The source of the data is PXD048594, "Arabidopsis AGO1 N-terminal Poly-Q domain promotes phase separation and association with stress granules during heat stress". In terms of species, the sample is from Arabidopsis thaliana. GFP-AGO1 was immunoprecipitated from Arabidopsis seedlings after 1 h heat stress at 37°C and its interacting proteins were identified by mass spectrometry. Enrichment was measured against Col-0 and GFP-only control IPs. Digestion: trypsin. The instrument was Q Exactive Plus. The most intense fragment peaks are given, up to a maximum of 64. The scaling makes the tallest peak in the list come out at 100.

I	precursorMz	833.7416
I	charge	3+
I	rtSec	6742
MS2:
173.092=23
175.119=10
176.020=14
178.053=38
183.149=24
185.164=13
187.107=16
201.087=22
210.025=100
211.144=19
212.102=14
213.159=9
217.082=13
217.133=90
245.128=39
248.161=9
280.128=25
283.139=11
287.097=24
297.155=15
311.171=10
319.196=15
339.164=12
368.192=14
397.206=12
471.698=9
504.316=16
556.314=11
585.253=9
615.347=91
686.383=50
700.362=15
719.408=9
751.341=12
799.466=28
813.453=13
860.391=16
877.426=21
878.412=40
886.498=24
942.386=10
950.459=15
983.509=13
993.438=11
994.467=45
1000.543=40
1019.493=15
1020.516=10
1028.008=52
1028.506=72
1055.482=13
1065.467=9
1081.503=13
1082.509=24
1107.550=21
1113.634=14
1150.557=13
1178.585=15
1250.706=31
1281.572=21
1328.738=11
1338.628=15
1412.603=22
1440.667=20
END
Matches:
* EAPFPNAC[Carbamidomethyl]HFSQINSLAPAQATK [confident, 99%]
Modified residues: carbamidomethylation on C8
Bonds covered: 10 of 22
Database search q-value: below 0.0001
Observed mass: 2498.203 Da
Stretches of unproven order: E1-A2, P3-F4, P5-Q12, P18-Q20, T22-K23
Marked peaks:
a2 173.092
b2 201.087
y2 248.161
b3-H2O 280.128
internal PNA 283.139
internal PAQ 297.155
y3 319.196
internal APAQ 368.192
y6 615.347
y7 686.383
y8 799.466
y9 886.498
y10-NH3 983.509
y10 1000.543
y19-NH3^2 1019.493
y19^2 1028.008
y19^2 iso1 1028.506
b20-NH3^2 1082.509
y11 1113.634